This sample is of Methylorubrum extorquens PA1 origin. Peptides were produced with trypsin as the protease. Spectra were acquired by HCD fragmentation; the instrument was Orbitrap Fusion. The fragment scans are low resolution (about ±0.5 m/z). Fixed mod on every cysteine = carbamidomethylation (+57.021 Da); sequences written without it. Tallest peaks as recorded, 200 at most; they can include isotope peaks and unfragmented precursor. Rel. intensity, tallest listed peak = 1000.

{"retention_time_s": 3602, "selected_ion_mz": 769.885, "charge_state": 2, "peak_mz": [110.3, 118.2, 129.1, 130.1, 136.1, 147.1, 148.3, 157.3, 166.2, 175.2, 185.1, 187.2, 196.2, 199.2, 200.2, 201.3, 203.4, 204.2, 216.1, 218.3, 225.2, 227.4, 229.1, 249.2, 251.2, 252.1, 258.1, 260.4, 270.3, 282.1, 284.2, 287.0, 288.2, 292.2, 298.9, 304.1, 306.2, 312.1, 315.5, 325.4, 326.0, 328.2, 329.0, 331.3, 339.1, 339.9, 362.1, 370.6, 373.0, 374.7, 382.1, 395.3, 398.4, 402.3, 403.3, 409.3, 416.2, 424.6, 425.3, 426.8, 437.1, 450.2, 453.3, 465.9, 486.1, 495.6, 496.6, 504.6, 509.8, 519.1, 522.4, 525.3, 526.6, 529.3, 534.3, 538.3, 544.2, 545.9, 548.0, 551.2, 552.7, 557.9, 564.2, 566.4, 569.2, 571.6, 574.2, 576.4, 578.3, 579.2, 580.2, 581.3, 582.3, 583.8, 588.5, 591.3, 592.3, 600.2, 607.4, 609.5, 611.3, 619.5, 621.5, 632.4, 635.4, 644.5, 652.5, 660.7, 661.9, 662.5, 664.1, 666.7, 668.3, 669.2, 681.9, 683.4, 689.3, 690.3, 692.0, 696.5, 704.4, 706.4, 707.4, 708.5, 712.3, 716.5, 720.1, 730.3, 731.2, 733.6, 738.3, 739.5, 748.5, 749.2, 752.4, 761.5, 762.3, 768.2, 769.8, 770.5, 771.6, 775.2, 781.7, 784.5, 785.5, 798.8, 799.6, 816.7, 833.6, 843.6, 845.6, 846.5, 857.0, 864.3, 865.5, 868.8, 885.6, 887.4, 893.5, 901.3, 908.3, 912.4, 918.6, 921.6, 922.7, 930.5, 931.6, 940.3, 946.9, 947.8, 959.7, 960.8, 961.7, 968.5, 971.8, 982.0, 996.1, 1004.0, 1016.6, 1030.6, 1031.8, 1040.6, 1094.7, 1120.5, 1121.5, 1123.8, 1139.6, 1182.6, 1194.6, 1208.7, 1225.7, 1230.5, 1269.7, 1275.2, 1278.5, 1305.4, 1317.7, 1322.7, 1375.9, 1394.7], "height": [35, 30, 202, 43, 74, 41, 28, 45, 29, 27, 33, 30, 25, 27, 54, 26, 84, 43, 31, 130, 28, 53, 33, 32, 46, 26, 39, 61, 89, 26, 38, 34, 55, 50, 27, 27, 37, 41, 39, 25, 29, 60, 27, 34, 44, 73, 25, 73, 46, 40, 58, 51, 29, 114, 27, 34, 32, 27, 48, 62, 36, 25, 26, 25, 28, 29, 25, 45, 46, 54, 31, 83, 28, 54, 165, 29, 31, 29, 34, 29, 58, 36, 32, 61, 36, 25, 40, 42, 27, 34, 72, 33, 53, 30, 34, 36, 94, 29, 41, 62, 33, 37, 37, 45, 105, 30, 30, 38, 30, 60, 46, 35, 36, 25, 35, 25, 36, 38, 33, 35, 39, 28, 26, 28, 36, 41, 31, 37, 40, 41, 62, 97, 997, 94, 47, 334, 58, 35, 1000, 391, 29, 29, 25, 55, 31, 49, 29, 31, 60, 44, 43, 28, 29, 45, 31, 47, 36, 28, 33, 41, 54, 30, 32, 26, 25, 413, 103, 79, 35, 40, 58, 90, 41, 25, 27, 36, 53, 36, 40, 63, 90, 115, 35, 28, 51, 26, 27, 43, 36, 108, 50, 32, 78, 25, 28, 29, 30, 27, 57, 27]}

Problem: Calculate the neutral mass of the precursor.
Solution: The value is 1537.755 Da, the product of (m/z − 1.00728) and 2.

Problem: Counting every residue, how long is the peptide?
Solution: A total of 14 residues.

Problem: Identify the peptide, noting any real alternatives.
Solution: [+43.0058]-LLSDHPACAEALAK
How sure: strong, 85%

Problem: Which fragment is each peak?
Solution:
- 129.1: a1 or y1-H2O
- 147.1: y1
- 157.3: b1
- 218.3: y2
- 270.3: b2
- 331.3: y3
- 402.3: y4
- 403.3: y4 isotope
- 525.3: y10-H2O²⁺
- 534.3: y10²⁺
- 591.3: b5-H2O
- 635.4: y12²⁺
- 706.4: b6
- 930.5: y9
- 931.6: y9 isotope
- 1208.7: b11
- 1269.7: y12

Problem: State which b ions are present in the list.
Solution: b1, b2, b6 and b11.

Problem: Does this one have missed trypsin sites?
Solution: Zero.

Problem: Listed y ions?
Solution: y1, y2, y3, y4, y9, y10 and y12.

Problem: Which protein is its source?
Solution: 4-hydroxy-3-methylbut-2-en-1-yl diphosphate synthase (flavodoxin) (ispG, A0A2N9AUL0), residues 126 to 139.